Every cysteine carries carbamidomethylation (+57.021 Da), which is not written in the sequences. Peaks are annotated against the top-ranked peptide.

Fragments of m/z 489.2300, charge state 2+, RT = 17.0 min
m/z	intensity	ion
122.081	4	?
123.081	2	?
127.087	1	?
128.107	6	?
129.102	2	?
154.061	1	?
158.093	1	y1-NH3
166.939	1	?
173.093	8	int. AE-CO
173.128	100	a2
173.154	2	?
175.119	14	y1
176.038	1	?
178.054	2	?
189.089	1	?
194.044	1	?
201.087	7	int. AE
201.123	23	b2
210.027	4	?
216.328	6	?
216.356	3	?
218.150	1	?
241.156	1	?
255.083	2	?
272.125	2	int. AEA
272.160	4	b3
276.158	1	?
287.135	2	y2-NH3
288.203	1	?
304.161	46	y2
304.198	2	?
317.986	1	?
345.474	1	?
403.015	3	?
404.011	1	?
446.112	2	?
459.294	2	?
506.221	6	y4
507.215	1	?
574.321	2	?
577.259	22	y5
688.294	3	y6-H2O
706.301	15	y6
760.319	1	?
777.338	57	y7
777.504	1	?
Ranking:
- SIAEASDER (confident)
Monoisotopic mass: 976.4462 Da
Share of listed intensity explained: 83%
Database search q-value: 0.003
Protein match: Major urinary protein 21 (Mup21, Q80YX8)
Protein positions: 40-48
Organism: Mus musculus
Cleavage: one end was not made by the enzyme

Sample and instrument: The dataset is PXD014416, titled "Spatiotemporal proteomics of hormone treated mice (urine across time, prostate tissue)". The sample originates from Mus musculus. Recorded for this sample: material: urine; treatment: untreated (before hormone pellet); time: 0 weeks. Proteolysis: trypsin. The instrument was Q Exactive, and the fragmentation method was HCD.